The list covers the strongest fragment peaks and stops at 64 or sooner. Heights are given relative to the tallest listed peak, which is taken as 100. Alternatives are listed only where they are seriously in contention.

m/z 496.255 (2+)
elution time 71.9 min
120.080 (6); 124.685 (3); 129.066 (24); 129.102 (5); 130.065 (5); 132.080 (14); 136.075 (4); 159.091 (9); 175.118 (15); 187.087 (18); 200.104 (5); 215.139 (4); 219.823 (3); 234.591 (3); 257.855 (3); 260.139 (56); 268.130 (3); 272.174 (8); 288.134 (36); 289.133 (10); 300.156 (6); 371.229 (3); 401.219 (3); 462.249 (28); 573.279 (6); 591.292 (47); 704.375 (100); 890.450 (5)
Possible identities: {"TWIEGVMR": "99%"}
Mods: none
Theoretical neutral mass: 990.4957 Da
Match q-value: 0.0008
Cleavage: one end was not made by the enzyme
Order not fixed by the main ion series: G5-M7
Peak identities: W immonium (159.091), y1 (175.118), a2 (260.139), b2 (288.134), y2-NH3 (289.133), internal-IEG (300.156), b3 (401.219), y4 (462.249), y5-H2O (573.279), y5 (591.292), y6 (704.375), y7 (890.450)

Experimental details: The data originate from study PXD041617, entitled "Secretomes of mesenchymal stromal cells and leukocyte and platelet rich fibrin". Taxon: Homo sapiens. Recorded for this sample: material: L-PRF conditioned medium; extract: conditioned medium, 3 kDa ultrafiltration. The digestion used trypsin. Instrument: LTQ Orbitrap Elite (fragmentation by HCD).